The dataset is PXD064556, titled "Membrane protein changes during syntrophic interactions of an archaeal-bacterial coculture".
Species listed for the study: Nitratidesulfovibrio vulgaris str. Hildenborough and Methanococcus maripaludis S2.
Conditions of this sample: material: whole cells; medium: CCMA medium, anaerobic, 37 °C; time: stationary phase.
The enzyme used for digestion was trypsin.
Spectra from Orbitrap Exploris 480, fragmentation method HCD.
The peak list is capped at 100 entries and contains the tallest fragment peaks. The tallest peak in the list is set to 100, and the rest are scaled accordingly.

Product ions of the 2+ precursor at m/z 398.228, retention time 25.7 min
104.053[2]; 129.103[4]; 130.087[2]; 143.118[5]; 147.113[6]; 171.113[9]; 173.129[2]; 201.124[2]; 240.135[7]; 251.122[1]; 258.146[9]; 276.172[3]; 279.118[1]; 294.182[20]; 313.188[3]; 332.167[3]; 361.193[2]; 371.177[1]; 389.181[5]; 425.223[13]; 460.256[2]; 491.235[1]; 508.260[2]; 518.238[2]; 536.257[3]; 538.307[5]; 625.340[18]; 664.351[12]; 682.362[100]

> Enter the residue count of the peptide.
7 residues long.

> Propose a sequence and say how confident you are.
1. IGSLMFK - 99%

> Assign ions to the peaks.
immonium M = 104.053; y(1)-H2O = 129.103; y(1)-NH3 = 130.087; a(2) = 143.118; y(1) = 147.113; b(2) = 171.113; SL-CO internal = 173.129; SL internal = 201.124; b(3)-H2O = 240.135; MF-CO internal = 251.122; b(3) = 258.146; y(2)-H2O = 276.172; MF internal = 279.118; y(2) = 294.182; SLM internal = 332.167; y(3) = 425.223; y(4) = 538.307; y(5) = 625.340; y(6)-H2O = 664.351; y(6) = 682.362

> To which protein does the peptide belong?
S-layer protein (slp, Q6M088, Methanococcus maripaludis), residues 73 to 79.

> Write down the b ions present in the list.
b2 and b3.

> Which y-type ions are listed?
y1, y2, y3, y4, y5 and y6.